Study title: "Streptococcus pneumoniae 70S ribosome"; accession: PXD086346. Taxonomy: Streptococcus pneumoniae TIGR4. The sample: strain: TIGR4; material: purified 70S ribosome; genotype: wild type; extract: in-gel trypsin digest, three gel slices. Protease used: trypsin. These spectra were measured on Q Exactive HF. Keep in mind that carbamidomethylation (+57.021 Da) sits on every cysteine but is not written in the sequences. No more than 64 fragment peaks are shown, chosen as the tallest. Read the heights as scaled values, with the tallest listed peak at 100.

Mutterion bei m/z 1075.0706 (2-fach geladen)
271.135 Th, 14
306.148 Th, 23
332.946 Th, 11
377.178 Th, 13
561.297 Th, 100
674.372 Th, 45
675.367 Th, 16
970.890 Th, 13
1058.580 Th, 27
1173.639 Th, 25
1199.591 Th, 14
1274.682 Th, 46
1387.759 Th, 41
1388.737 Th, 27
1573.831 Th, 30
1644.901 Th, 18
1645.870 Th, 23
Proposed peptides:
1. YAAAQAWLTDSALIIPTTSR [0.90]
Mods: none
Calculated mass: 2148.1215 Da
Mass error: +2.4 ppm
Share of listed intensity explained: 70%
Cleavages seen: 9 of 19
Protein's organism: Streptococcus pneumoniae
Precursor neutral mass: 2148.127 Da
Residues the ladder does not order: Y1-A3, D10-I14, P16-R20
Fragment ions:
ion	m/z
b3	306.15
b4	377.18
y5	561.30
y6	674.37
y11	1173.64
y12	1274.68
y13	1387.76
y14	1573.83
y15	1644.90